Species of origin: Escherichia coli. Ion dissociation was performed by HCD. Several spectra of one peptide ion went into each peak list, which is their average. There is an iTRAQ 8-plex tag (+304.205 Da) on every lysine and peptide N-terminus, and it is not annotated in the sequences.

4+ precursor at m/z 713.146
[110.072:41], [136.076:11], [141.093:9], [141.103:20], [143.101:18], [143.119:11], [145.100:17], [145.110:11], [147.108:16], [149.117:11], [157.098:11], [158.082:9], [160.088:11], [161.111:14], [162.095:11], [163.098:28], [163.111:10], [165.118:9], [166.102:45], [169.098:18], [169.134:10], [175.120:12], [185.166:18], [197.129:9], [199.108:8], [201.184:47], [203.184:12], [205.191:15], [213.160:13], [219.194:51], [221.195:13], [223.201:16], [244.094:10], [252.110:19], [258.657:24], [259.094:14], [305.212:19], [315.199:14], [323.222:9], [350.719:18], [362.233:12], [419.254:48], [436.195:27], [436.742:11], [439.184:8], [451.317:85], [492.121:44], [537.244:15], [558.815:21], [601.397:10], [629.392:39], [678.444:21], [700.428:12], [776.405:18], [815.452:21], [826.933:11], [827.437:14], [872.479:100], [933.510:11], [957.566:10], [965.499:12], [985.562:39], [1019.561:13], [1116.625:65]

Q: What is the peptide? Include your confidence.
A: GGPLADGIVITPSHNPPEDGGIK (prob. 99%)

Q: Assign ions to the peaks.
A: imm(H) at 110.07, internal IV-CO at 185.17, internal TP at 199.11, internal IV at 213.16, internal ADG at 244.09, internal HN at 252.11, whole tag at 305.21, b1 at 362.23, b2 at 419.25, internal PSHN at 436.20, internal PPED at 439.18, y1 at 451.32, y8^2 at 558.82, a4 at 601.40, b4 at 629.39, y4 at 678.44, b5 at 700.43, y12^2 at 776.41, b6 at 815.45, y13^2 at 826.93, y13^2 isotope at 827.44, b7 at 872.48, a8 at 957.57, b8 at 985.56, y7 at 1019.56, y8 at 1116.63

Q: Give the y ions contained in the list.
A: y1, y4, y7, y8, y12 and y13.

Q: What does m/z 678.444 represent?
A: m/z 678.444 corresponds to y4, i.e. the last 4 residues (GGIK), charge 1+.

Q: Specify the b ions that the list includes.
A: b1, b2, b4, b5, b6, b7 and b8.

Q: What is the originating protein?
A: Phosphoglucomutase (pgm, P36938), residues 134 to 156.